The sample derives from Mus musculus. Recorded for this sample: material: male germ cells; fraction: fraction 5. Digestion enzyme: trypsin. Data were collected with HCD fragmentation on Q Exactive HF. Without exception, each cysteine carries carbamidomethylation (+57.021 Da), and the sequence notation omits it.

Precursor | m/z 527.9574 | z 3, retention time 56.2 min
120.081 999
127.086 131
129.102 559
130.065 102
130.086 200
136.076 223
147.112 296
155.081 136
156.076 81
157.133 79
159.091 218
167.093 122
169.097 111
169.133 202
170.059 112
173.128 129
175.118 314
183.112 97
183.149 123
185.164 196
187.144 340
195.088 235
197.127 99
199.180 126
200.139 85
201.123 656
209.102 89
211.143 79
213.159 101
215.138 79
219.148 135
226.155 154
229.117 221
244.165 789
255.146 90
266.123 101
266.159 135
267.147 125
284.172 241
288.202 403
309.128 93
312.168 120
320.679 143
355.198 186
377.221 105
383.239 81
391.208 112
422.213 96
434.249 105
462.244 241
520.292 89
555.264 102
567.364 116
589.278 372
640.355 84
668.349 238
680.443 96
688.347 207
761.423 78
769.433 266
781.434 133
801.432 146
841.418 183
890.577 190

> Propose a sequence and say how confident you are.
FVGHNLLLVSEEPK (99%)

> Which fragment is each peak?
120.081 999 immonium F
127.086 131 ?
129.102 559 y1-H2O
130.065 102 ?
130.086 200 y1-NH3
136.076 223 ?
147.112 296 y1
155.081 136 ?
156.076 81 ?
157.133 79 ?
159.091 218 ?
167.093 122 ?
169.097 111 ?
169.133 202 ?
170.059 112 ?
173.128 129 ?
175.118 314 ?
183.112 97 ?
183.149 123 ?
185.164 196 ?
187.144 340 ?
195.088 235 ?
197.127 99 ?
199.180 126 ?
200.139 85 ?
201.123 656 ?
209.102 89 ?
211.143 79 ?
213.159 101 ?
215.138 79 ?
219.148 135 a2
226.155 154 y2-H2O
229.117 221 ?
244.165 789 y2
255.146 90 ?
266.123 101 ?
266.159 135 ?
267.147 125 ?
284.172 241 ?
288.202 403 ?
309.128 93 int GHN
312.168 120 ?
320.679 143 ?
355.198 186 y3-H2O
377.221 105 ?
383.239 81 ?
391.208 112 ?
422.213 96 int GHNL
434.249 105 ?
462.244 241 ?
520.292 89 ?
555.264 102 b5
567.364 116 ?
589.278 372 y5
640.355 84 a6
668.349 238 b6
680.443 96 ?
688.347 207 y6
761.423 78 ?
769.433 266 ?
781.434 133 b7
801.432 146 y7
841.418 183 ?
890.577 190 ?

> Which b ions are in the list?
b5, b6 and b7.

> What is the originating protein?
Large ribosomal subunit protein uL10m (Mrpl10, Q3TBW2), residues 147 to 160.

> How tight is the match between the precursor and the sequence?
The error is -3.7 ppm relative to the theoretical m/z of 527.9594.

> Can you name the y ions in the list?
y1, y2, y5, y6 and y7.